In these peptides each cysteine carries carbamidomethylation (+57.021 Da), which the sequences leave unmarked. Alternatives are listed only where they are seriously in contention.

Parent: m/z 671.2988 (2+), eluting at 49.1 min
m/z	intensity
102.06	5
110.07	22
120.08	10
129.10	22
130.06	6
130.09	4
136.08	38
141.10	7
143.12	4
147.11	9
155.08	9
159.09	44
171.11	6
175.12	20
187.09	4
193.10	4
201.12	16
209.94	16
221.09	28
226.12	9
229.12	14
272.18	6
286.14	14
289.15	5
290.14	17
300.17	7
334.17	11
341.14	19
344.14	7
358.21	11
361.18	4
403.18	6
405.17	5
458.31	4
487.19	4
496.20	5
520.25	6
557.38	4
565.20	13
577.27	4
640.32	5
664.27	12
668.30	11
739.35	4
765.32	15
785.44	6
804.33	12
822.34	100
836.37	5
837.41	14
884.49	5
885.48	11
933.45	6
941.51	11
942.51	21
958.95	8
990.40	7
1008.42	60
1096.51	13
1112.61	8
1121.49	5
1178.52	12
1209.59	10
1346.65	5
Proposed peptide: YGLWGTVCDDR - 98%
Monoisotopic mass: 1340.5819 Da
Error: +0.8 ppm
Matched intensity: 56%
Observed mass: 1340.583 Da
Assigned peaks:
m/z 822.34: y7
m/z 1008.42: y8
m/z 159.09: W immonium
m/z 136.08: Y immonium
m/z 221.09: b2
m/z 175.12: y1
m/z 290.14: y2
m/z 201.12: int TV
m/z 765.32: y6
m/z 565.20: y4
m/z 804.33: y7-H2O
m/z 664.27: y5
m/z 1178.52: y10
m/z 334.17: b3
m/z 300.17: int LW
m/z 990.40: y8-H2O
m/z 520.25: b4
m/z 171.11: int GL
m/z 272.18: int LW-CO
m/z 1121.49: y9
m/z 496.20: y8-NH3^2
m/z 405.17: y3
m/z 143.12: int GL-CO
m/z 193.10: a2
m/z 577.27: b5

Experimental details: The specimen is from Actinia fragacea. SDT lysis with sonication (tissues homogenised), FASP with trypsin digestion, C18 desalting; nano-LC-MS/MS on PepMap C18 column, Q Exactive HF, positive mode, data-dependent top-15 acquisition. Sample conditions: extract: SDT buffer protein extract, trypsin digest. The digesting enzyme was trypsin. The measurements used Q Exactive HF as the mass spectrometer and HCD for fragmentation.